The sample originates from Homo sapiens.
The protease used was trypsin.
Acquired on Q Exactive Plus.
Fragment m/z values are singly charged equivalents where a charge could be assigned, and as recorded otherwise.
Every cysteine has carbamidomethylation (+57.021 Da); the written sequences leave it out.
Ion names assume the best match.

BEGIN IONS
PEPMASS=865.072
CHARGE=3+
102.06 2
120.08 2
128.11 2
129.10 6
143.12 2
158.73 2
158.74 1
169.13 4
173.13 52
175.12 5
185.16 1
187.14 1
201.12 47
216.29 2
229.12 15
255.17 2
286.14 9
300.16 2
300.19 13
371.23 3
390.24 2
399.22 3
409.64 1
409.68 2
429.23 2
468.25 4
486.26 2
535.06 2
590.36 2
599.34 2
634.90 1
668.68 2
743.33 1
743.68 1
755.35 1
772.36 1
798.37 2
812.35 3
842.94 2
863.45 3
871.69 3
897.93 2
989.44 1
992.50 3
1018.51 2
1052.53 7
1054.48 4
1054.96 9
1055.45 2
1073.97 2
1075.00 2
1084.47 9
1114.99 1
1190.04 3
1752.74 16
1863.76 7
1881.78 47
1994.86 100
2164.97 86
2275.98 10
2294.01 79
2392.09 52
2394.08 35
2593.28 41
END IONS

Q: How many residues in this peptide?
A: Residues: 23.

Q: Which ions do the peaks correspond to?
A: 175.12: y1 +R, 390.24: y3 +SK, 590.36: y5 +SI, 863.45: y8 +GSE, 992.50: y9 +E, 812.35: y14^2, 1752.74: y15 +E, 1881.78: y16 +E, 1994.86: y17 +I, 1054.48: y18^2 +I, 2164.97: y19 +G, 2294.01: y20 +E, 798.37: y21^3 +V, 201.12: b2 +SI, 300.19: b3 +V, 429.23: b4 +E, 486.26: b5 +G, 599.34: b6 +I, 1863.76: y16-H2O, 468.25: b5-H2O, 173.13: a2, 229.12: int VE, 286.14: int VEG, 300.16: int EGI, 399.22: int IVEG, 102.06: Imm-E

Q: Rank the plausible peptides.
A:
1. SIVEGIIEEEEEDEEGSESISKR - 99%